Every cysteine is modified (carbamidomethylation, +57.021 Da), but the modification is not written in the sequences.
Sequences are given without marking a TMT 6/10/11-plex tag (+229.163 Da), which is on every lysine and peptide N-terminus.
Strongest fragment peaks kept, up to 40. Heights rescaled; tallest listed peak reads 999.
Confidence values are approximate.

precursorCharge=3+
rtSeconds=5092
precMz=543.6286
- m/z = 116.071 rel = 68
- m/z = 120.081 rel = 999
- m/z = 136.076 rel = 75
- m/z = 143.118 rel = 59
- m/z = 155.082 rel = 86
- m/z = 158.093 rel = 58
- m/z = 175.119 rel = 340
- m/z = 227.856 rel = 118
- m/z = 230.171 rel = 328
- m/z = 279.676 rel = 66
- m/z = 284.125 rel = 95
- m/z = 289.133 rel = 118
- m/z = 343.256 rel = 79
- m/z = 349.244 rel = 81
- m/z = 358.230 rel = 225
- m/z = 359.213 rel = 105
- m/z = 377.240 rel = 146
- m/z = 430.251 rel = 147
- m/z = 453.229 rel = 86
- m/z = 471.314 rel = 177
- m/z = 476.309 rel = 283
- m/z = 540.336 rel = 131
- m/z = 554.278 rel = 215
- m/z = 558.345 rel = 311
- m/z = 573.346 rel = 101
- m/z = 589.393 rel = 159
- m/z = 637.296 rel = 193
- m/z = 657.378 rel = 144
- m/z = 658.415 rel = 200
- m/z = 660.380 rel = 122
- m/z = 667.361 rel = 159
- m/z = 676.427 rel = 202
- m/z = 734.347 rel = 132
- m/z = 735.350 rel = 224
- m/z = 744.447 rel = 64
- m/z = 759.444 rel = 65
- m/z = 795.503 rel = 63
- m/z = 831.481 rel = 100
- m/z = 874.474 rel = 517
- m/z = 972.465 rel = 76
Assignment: QLSVSSMITFMR, probability 0.99
Modifications: only the fixed ones
Precursor error: +0.7 ppm
Neutral mass: 1627.864 Da
Residues the ladder does not order: F10-M11
Assigned peaks: y1 175.12 | y3 453.23 | y4 554.28 | y5 667.36 | y8 972.47 | b1 358.23 | b2 471.31 | b3 558.35 | b5 744.45 | b6 831.48 | y1-NH3 158.09 | y2-NH3 289.13 | b3-H2O 540.34 | imm F 120.08 | tag ion 230.17

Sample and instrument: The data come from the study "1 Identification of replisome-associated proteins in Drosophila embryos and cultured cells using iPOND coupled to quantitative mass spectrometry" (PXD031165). Taxonomy: Drosophila melanogaster. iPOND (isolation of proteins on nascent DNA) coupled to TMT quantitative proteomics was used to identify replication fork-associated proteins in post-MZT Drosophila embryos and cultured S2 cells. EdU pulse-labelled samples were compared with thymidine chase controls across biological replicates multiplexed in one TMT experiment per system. Protein cleavage by trypsin. Peptide fragmentation: HCD.